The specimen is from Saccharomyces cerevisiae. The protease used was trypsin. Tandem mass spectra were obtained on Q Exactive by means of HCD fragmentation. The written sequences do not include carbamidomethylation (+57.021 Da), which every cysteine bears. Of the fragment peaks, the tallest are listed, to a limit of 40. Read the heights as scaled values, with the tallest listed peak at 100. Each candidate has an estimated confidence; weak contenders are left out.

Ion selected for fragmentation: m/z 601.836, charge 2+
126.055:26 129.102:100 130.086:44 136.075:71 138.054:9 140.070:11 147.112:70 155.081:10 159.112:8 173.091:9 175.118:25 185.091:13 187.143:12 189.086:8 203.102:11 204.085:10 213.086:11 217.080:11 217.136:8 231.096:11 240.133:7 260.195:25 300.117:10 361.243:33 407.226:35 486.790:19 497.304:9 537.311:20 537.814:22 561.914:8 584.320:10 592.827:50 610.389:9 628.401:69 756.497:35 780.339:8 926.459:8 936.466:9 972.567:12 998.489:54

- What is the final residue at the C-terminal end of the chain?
  Lysine, written K.

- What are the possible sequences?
  ETSEKGPITLK (very strong)

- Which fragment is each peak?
  129.102 -> y1-H2O | 130.086 -> y1-NH3 | 147.112 -> y1 | 155.081 -> internal-GP | 189.086 -> internal-TS | 203.102 -> a2 | 213.086 -> b2-H2O | 217.080 -> internal-SE | 231.096 -> b2 | 260.195 -> y2 | 300.117 -> b3-H2O | 361.243 -> y3 | 486.790 -> y9²⁺ | 537.311 -> y10²⁺ | 537.814 -> y10²⁺ isotope | 592.827 -> prec-H2O²⁺ | 610.389 -> y6-H2O | 628.401 -> y6 | 756.497 -> y7 | 972.567 -> y9

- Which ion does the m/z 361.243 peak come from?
  The signal at m/z 361.243 is annotated y3: the last 3 residues (TLK), charge 1+.

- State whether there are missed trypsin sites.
  The enzyme failed to cut after K5, giving a count of 1.